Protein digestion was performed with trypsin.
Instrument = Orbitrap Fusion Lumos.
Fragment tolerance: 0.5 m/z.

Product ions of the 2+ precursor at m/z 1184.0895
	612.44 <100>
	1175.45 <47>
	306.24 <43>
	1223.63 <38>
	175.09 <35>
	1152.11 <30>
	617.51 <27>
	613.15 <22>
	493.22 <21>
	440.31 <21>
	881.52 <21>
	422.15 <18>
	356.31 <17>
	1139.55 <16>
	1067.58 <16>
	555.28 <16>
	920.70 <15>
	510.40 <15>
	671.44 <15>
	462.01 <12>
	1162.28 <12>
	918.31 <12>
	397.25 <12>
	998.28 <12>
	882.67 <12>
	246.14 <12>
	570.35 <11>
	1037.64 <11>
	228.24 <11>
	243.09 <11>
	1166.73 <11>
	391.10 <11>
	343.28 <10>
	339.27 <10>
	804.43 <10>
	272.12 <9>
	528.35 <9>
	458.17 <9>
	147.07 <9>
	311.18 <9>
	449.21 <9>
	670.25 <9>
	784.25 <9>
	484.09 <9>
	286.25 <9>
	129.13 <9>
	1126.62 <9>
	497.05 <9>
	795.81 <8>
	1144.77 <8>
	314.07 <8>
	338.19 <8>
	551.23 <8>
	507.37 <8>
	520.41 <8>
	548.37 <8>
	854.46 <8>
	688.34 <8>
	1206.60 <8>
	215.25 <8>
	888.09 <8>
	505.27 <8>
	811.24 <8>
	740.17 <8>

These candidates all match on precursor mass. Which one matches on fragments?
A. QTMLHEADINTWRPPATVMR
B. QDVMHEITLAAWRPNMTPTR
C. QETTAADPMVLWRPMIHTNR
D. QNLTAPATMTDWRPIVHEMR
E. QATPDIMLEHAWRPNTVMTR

Best fit: D
The counts of b and y ions that match are 4 for A, 6 for B, 2 for C, 13 for D and 1 for E.

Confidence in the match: 99%
Annotated peaks: y1 = 175.09 | a2 = 215.25 | b2 = 243.09 | y2 = 306.24 | b3-H2O = 338.19 | b3-NH3 = 339.27 | b3 = 356.31 | b4-NH3 = 440.31 | b5-H2O = 510.40 | b5 = 528.35 | y4-NH3 = 555.28 | y10++ = 670.25 | y5 = 671.44 | y7 = 881.52 | y7 13C = 882.67 | y15++ = 920.70 | y8 = 1037.64 | b11-H2O = 1126.62 | b11 = 1144.77 | precursor-H2O++ = 1175.45 | y9-NH3 = 1206.60 | y9 = 1223.63